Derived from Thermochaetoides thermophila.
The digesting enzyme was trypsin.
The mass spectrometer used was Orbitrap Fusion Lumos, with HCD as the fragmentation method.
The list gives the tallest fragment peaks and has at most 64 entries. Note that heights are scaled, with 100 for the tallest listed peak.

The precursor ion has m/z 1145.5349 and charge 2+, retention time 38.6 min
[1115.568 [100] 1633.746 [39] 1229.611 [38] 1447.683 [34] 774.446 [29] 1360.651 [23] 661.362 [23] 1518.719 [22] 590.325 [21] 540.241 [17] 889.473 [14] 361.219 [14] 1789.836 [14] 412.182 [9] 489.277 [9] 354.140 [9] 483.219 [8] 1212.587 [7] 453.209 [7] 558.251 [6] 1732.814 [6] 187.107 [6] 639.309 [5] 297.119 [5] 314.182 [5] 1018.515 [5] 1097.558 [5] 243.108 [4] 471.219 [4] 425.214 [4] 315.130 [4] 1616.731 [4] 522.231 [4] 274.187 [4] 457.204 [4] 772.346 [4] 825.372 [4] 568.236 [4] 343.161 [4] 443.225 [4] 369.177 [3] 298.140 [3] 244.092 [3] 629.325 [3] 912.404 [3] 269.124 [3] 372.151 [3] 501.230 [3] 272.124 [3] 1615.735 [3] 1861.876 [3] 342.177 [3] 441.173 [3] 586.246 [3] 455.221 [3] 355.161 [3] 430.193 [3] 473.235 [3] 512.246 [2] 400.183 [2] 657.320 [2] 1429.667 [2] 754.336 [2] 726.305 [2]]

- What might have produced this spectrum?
  - SVEGGAGVDASMNPEDLATQSVR (confidence 99%)

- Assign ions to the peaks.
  {"187.107": "b2", "243.108": "internal GGAG", "244.092": "internal EGG", "272.124": "internal GVD", "274.187": "y2", "298.140": "b3-H2O", "315.130": "internal EGGA", "343.161": "internal VEGG", "355.161": "b4-H2O", "361.219": "y3", "412.182": "b5-H2O", "430.193": "b5", "473.235": "a6", "483.219": "b6-H2O", "489.277": "y4", "501.230": "b6", "540.241": "b7-H2O", "558.251": "b7", "590.325": "y5", "629.325": "a8", "639.309": "b8-H2O", "657.320": "b8", "661.362": "y6", "754.336": "b9-H2O", "772.346": "b9", "774.446": "y7", "825.372": "b10-H2O", "889.473": "y8", "912.404": "b11-H2O", "1018.515": "y9", "1097.558": "y10-H2O", "1115.568": "y10", "1212.587": "y11-NH3", "1229.611": "y11", "1360.651": "y12", "1429.667": "y13-H2O", "1447.683": "y13", "1518.719": "y14", "1615.735": "y15-H2O", "1616.731": "y15-NH3", "1633.746": "y15", "1732.814": "y16", "1789.836": "y17"}

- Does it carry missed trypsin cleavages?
  No missed cleavages.

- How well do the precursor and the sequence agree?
  Calculation gives m/z 1145.5344, hence an error of +0.4 ppm.

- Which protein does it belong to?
  Septin-type G domain-containing protein (CTHT_0011000, G0S0R8, Chaetomium thermophilum), residues 294 to 316.